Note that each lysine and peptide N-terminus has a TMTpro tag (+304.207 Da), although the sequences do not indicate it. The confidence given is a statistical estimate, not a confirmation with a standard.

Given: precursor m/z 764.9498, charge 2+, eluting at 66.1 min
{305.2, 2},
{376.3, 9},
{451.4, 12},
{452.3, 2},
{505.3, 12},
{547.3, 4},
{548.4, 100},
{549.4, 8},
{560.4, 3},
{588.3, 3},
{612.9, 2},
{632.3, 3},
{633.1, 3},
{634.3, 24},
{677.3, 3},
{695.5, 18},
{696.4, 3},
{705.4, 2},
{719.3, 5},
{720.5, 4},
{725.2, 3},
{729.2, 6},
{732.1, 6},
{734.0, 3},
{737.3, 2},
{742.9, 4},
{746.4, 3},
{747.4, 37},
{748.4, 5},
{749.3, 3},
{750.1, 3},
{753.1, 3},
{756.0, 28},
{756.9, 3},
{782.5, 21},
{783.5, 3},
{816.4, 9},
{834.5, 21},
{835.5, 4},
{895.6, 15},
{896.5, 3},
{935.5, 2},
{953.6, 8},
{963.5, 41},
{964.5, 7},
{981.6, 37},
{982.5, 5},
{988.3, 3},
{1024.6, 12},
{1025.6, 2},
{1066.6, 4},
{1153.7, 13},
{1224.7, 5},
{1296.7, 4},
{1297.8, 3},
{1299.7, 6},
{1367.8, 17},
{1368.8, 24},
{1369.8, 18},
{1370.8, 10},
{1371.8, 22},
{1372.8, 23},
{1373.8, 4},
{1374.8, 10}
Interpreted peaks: 451.4 (y1 +K), 548.4 (y2 +P), 695.5 (y3 +F), 782.5 (y4 +S), 895.6 (y5 +L), 1024.6 (y6 +E), 1153.7 (y7 +E), 376.3 (b1 +A), 505.3 (b2 +E), 634.3 (b3 +E), 747.4 (b4 +L), 834.5 (b5 +S), 981.6 (b6 +F), 816.4 (b5-H2O), 963.5 (b6-H2O), 953.6 (a6), 756.0 (precursor-H2O++), 452.3 (y1 isotope), 549.4 (y2 isotope), 696.4 (y3 isotope), 748.4 (b4 isotope), 783.5 (y4 isotope), 835.5 (b5 isotope), 896.5 (y5 isotope), 964.5 (b6-H2O isotope), 982.5 (b6 isotope), 1025.6 (y6 isotope)
Assignment: AEELSFPK
Assignment confidence: confident, 99%
Theoretical neutral mass: 1527.8794 Da
Share of listed intensity explained: 67%
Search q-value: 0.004

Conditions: Origin (species): Drosophila melanogaster. For digestion, trypsin was used. Spectra from Orbitrap Fusion Lumos, fragmentation method CID. Fragments were measured at unit resolution, so match them within 0.5 m/z.